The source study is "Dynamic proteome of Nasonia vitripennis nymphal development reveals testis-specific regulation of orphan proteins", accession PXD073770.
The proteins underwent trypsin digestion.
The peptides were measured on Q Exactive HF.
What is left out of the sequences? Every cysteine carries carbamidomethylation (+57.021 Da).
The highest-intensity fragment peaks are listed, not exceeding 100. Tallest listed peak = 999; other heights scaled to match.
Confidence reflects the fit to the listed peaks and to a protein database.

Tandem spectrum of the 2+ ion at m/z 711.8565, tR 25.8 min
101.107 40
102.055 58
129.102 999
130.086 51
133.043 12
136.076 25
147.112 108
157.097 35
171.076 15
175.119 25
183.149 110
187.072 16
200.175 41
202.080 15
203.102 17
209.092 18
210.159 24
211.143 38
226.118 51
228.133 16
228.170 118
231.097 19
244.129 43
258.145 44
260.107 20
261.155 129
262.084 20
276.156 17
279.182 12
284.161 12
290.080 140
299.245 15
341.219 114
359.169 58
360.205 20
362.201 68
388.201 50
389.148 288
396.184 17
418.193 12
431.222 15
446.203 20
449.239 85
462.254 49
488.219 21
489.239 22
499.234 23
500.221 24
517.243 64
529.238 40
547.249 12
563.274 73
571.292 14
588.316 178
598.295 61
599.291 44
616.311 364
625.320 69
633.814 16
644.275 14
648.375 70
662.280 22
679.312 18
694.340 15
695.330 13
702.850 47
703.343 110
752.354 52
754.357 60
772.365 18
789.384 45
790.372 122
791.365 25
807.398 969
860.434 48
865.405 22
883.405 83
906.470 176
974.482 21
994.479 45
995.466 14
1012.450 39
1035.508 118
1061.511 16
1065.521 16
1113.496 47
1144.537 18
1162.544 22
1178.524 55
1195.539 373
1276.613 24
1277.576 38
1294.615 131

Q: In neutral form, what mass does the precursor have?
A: Neutral mass: 1421.698 Da; formula: (m/z − 1.00728) × 2.

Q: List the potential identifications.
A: KVCEVPFNSTNK
P(correct): 99%

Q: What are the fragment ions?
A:
| m/z | ion |
|---|---|
| 129.10 | y1-H2O |
| 807.40 | y7 |
| 1195.54 | y10 |
| 616.31 | b5 |
| 389.15 | int(VCE) |
| 588.32 | a5 |
| 906.47 | y8 |
| 290.08 | int(CE) |
| 1294.62 | y11 |
| 261.16 | y2 |
| 790.37 | y7-NH3 |
| 228.17 | b2 |
| 1035.51 | y9 |
| 703.34 | parent-NH3²⁺ |
| 147.11 | y1 |
| 449.24 | y4 |
| 563.27 | y5 |
| 362.20 | y3 |
| 517.24 | b4 |
| 598.30 | b5-H2O |
| 359.17 | int(PFN) |
| 102.06 | immonium E |
| 1178.52 | y10-NH3 |
| 130.09 | y1-NH3 |
| 388.20 | b3 |
| 860.43 | b7 |
| 702.85 | parent-H2O²⁺ |
| 789.38 | y7-H2O |
| 599.29 | b5-NH3 |
| 244.13 | y2-NH3 |
| 200.18 | a2 |
| 101.11 | a1 |
| 1277.58 | y11-NH3 |
| 211.14 | b2-NH3 |
| 1276.61 | b11 |
| 210.16 | b2-H2O |
| 500.22 | b4-NH3 |
| 499.23 | b4-H2O |
| 1162.54 | b10 |
| 974.48 | b8 |
| 488.22 | int(VCEV) |
| 260.11 | int(VC) |
| 262.08 | int(CE-CO) |
| 446.20 | int(PFNS) |
| 360.21 | a3 |
| 1144.54 | b10-H2O |
| 1061.51 | b9 |
| 431.22 | y4-H2O |
| 202.08 | int(NS) |
| 547.25 | int(PFNST) |
| 133.04 | immonium C(cam) |

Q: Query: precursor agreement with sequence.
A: That is an error of +0.8 ppm, since the calculated m/z is 711.8559.

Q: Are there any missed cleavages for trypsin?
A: 1, C-terminal to K1.

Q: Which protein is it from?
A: Sodium/potassium-transporting ATPase subunit alpha (A0A7M7IQN1), residues 497 to 508 (shared; other genes: 11).

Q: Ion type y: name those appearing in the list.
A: y1, y2, y3, y4, y5, y7, y8, y9, y10 and y11.